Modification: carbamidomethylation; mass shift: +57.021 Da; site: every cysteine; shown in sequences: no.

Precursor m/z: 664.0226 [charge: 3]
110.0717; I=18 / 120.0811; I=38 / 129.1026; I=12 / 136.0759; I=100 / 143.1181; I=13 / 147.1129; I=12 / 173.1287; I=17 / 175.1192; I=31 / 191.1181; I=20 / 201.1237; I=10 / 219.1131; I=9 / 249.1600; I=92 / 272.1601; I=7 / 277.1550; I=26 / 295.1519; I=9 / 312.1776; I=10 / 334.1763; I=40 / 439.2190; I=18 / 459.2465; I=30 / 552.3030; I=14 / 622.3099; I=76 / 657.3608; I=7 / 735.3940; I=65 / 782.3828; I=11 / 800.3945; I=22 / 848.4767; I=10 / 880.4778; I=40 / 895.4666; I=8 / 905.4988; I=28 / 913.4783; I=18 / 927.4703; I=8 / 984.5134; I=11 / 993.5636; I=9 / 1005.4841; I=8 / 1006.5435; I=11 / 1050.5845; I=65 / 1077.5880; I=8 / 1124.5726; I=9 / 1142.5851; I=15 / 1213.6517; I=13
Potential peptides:
1) LGLHYDTLATGIIYFHR (confidence 99%)
Mods: none | Theoretical neutral mass: 1989.0472 Da | Precursor error: -0.6 ppm | Bonds covered: 10 of 16 | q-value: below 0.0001 | Protein match: Cyclin-K (CCNK, O75909) | Organism: Homo sapiens | Precursor neutral mass: 1989.046 Da | Residues the ladder does not order: L1-T7
Peak labels:
110.0717; I=18 = immonium H / 120.0811; I=38 = immonium F / 129.1026; I=12 = unknown / 136.0759; I=100 = immonium Y / 143.1181; I=13 = a2 / 147.1129; I=12 = unknown / 173.1287; I=17 = unknown / 175.1192; I=31 = y1 / 191.1181; I=20 = unknown / 201.1237; I=10 = unknown / 219.1131; I=9 = unknown / 249.1600; I=92 = int. IY-CO / 272.1601; I=7 = int. TGI / 277.1550; I=26 = int. IY / 295.1519; I=9 = y2-NH3 / 312.1776; I=10 = y2 / 334.1763; I=40 = unknown / 439.2190; I=18 = unknown / 459.2465; I=30 = y3 / 552.3030; I=14 = unknown / 622.3099; I=76 = y4 / 657.3608; I=7 = unknown / 735.3940; I=65 = y5 / 782.3828; I=11 = b7-H2O / 800.3945; I=22 = b7 / 848.4767; I=10 = y6 / 880.4778; I=40 = unknown / 895.4666; I=8 = b8-H2O / 905.4988; I=28 = y7 / 913.4783; I=18 = b8 / 927.4703; I=8 = unknown / 984.5134; I=11 = b9 / 993.5636; I=9 = unknown / 1005.4841; I=8 = unknown / 1006.5435; I=11 = y8 / 1050.5845; I=65 = unknown / 1077.5880; I=8 = y9 / 1124.5726; I=9 = b11-H2O / 1142.5851; I=15 = b11 / 1213.6517; I=13 = unknown

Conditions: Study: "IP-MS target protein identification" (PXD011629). The sample: material: SDS-PAGE gel band of immunoprecipitate; treatment: immunoprecipitation with monoclonal antibody; extract: antibody pull-down, in-gel digest. Digest: trypsin. Fragmentation type: HCD.